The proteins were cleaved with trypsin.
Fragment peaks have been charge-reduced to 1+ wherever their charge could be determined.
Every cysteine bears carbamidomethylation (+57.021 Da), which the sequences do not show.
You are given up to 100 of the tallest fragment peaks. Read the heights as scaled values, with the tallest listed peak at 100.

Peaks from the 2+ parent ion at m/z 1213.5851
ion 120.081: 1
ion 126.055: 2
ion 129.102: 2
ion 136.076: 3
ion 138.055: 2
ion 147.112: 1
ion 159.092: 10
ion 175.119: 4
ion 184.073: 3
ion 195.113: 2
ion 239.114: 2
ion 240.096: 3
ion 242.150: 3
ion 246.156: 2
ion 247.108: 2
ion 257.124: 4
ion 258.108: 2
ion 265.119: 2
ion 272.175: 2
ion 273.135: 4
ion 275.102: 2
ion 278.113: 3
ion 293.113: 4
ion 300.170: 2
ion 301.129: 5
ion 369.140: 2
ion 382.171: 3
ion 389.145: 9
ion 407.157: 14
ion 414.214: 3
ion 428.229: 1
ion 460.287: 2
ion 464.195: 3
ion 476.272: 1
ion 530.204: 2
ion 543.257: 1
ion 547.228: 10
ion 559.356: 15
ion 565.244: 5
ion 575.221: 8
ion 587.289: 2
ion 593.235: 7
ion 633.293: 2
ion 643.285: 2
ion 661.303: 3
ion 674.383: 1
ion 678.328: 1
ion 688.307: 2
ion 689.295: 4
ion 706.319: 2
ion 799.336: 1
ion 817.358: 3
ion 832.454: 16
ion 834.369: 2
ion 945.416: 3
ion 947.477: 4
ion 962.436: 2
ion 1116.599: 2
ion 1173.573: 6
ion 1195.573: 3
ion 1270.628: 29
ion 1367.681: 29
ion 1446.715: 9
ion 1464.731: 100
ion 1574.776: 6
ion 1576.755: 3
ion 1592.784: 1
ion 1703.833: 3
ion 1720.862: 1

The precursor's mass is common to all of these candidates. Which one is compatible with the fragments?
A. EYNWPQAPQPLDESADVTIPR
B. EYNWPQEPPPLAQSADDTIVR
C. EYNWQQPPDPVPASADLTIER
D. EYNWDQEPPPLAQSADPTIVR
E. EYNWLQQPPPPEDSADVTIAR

Select E (EYNWLQQPPPPEDSADVTIAR).

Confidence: almost certain, 99%
What each peak is: Y immonium at 136.076, W immonium at 159.092, y1 at 175.119, PP internal at 195.113, LQ internal at 242.150, y2 at 246.156, QQ internal at 257.124, a2 at 265.119, WL-28 internal at 272.175, NW-28 internal at 273.135, b2-18 at 275.102, YN internal at 278.113, b2 at 293.113, WL internal at 300.170, NW internal at 301.129, b3-18 at 389.145, b3 at 407.157, NWL internal at 414.214, WLQ internal at 428.229, y4 at 460.287, YNW internal at 464.195, y5 at 559.356, a4 at 565.244, b4-18 at 575.221, y11^2 at 587.289, b4 at 593.235, y6 at 674.383, a5 at 678.328, b5-18 at 688.307, b5-17 at 689.295, b5 at 706.319, b6-17 at 817.358, y8 at 832.454, b7-17 at 945.416, y9 at 947.477, b7 at 962.436, y11 at 1173.573, y12 at 1270.628, y13 at 1367.681, y14-18 at 1446.715, y14 at 1464.731, y15-18 at 1574.776, y15 at 1592.784, y16-17 at 1703.833, y16 at 1720.862